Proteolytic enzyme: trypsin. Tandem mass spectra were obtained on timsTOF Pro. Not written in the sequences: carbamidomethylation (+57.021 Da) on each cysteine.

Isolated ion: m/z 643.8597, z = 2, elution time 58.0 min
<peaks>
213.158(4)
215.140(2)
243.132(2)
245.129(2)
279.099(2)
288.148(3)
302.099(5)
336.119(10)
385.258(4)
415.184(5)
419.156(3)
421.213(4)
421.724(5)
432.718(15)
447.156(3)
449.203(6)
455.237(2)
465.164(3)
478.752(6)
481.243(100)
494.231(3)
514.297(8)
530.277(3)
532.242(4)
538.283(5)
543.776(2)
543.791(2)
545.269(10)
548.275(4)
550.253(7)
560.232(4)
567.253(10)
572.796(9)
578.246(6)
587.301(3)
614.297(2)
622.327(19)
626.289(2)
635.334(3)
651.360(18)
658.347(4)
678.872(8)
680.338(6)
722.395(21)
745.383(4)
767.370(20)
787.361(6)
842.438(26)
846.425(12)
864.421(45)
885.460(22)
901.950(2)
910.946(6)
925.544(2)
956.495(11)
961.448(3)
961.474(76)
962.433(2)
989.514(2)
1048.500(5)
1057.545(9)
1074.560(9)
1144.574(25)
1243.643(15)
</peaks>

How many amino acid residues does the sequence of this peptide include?
Residue count: 12.

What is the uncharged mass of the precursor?
Applying (m/z − 1.00728) × 2 yields 1285.705 Da.

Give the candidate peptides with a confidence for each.
LVIPPSLGYGDR
Chance of being right: 99%
Also possible: none close

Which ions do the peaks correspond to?
* 213.158 = b2
* 336.119 = internal YGD
* 432.718 = y8²⁺
* 481.243 = y9²⁺
* 567.253 = y5
* 680.338 = y6
* 767.370 = y7
* 864.421 = y8
* 961.474 = y9
* 1057.545 = y10-NH3
* 1074.560 = y10

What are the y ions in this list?
y5, y6, y7, y8, y9 and y10.